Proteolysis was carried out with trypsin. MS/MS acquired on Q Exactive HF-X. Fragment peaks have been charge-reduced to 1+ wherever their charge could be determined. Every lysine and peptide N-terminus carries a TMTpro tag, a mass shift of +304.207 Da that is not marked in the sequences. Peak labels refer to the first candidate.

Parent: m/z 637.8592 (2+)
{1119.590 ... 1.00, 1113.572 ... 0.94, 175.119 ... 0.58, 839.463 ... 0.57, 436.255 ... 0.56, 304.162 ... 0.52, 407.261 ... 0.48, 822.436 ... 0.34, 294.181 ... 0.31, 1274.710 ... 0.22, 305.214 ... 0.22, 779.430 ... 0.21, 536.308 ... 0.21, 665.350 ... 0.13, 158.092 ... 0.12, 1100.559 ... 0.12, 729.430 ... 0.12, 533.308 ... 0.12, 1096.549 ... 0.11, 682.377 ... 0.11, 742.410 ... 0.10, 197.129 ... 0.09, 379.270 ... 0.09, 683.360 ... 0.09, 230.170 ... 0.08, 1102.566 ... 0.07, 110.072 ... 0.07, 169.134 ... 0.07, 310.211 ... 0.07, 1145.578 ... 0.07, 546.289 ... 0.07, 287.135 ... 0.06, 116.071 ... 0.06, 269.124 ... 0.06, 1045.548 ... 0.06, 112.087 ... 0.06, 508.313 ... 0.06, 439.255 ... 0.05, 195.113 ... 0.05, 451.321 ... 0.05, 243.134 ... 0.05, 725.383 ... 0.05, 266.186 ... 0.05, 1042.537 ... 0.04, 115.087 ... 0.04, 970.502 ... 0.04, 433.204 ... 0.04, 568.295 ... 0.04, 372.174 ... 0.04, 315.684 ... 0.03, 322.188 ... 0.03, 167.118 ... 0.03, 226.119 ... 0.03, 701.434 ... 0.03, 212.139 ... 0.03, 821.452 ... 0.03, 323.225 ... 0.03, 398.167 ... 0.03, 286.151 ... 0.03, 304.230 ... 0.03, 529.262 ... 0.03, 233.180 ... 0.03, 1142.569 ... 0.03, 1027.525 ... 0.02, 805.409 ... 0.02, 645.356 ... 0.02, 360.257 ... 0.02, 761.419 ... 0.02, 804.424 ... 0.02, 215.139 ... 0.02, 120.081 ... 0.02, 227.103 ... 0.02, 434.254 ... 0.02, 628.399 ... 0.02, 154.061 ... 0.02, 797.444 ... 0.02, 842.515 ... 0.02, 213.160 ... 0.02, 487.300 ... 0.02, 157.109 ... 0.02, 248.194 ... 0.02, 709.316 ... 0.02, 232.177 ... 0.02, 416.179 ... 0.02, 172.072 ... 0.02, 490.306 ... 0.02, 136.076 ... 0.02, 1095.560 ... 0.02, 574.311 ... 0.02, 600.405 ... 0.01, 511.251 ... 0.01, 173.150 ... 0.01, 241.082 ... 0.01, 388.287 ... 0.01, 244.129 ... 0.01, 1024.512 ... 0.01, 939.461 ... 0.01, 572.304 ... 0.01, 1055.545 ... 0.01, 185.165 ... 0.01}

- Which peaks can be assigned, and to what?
  112.087 R-17 immonium, 157.109 y1-18, 158.092 y1-17, 175.119 y1, 286.151 y2-18, 287.135 y2-17, 294.181 int. PPV, 304.162 y2, 305.214 cleaved tag, 310.211 int. PVL, 372.174 int. LEE, 416.179 y3-17, 433.204 y3, 436.255 b1, 439.255 int. PVLE, 529.262 y4-17, 533.308 b2, 536.308 int. PPVLE, 546.289 y4, 568.295 int. PVLEE, 645.356 y5, 665.350 int. PPVLEE, 701.434 a4, 725.383 y6-17, 729.430 b4, 742.410 y6, 821.452 y7-18, 822.436 y7-17, 839.463 y7, 842.515 b5, 1274.710 p

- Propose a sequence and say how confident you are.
  1) MPPVLEER, 99%

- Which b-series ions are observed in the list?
  b1, b2, b4 and b5.